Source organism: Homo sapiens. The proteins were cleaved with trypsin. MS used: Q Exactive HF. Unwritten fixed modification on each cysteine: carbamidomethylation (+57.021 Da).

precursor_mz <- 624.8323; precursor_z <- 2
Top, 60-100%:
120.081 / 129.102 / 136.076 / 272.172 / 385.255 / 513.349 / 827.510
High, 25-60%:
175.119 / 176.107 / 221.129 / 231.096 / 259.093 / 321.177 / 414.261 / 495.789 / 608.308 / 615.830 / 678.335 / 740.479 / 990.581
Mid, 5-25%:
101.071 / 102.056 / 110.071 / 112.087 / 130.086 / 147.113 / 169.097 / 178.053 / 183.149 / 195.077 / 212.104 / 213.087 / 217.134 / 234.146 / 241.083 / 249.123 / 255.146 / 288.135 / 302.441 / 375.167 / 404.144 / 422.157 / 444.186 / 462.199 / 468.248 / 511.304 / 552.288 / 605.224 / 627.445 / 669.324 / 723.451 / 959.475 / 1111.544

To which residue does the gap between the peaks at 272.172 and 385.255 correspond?
They sit 113.083 apart, and that matches leucine or isoleucine (L/I) (residue mass 113.084).

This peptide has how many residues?
It contains 10 residues.

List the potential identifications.
EEYSNLKLPR - secure

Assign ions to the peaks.
175.119: y1
272.172: y2
385.255: y3
513.349: y4
740.479: y6
827.510: y7
414.261: y7^2
990.581: y8
495.789: y8^2
259.093: b2
422.157: b3
255.146: y2-17
723.451: y6-17
241.083: b2-18
404.144: b3-18
605.224: b5-18
959.475: b8-18
102.056: a1
231.096: a2
615.830: prec-18^2
112.087: imm R-17
136.076: imm Y

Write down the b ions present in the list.
b2 and b3.